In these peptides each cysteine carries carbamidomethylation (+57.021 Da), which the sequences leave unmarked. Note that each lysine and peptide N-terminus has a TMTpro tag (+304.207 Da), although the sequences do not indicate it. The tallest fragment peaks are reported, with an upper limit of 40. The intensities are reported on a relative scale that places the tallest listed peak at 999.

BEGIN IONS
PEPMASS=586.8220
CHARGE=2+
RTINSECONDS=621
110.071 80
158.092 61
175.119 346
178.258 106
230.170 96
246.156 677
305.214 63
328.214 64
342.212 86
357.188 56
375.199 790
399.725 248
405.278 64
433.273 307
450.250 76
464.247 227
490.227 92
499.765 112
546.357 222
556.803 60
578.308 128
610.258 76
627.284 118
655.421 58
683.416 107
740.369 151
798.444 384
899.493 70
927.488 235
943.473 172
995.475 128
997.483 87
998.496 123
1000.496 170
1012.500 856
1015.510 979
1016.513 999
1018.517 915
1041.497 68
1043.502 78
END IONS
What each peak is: 175.119 (y1 +R), 246.156 (y2 +A), 375.199 (y3 +E), 490.227 (y4 +D), 627.284 (y5 +H), 740.369 (y6 +L), 433.273 (b1 +Q), 546.357 (b2 +L), 683.416 (b3 +H), 798.444 (b4 +D), 399.725 (b4++), 927.488 (b5 +E), 464.247 (b5++), 499.765 (b6++ +A), 158.092 (y1-NH3), 357.188 (y3-H2O), 610.258 (y5-NH3), 405.278 (a1), 655.421 (a3), 899.493 (a5), 578.308 (precursor-NH3++), 110.071 (Imm-H), 305.214 (intact tag)
Leading candidate: QLHDEAR
How sure: confident, 99%
PTMs: only the fixed ones
Formula: C43[13C]7H82N14[15N]2O16
Monoisotopic mass: 1171.6270 Da
Error: +2.1 ppm
Intensity explained: 48%
Backbone bonds with an ion: 6 of 6
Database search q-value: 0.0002
Protein match: Vinculin (Vcl, Q64727)
Residues: 904-910
Protein's organism: Mus musculus
Stretches of unproven order: none

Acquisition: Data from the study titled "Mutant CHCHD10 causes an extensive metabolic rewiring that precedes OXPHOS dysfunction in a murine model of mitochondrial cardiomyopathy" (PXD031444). Species of origin: Mus musculus. Sample details: material: heart. The digestion used trypsin. Mass spectrometer: Orbitrap Fusion Lumos. Fragmentation method: HCD.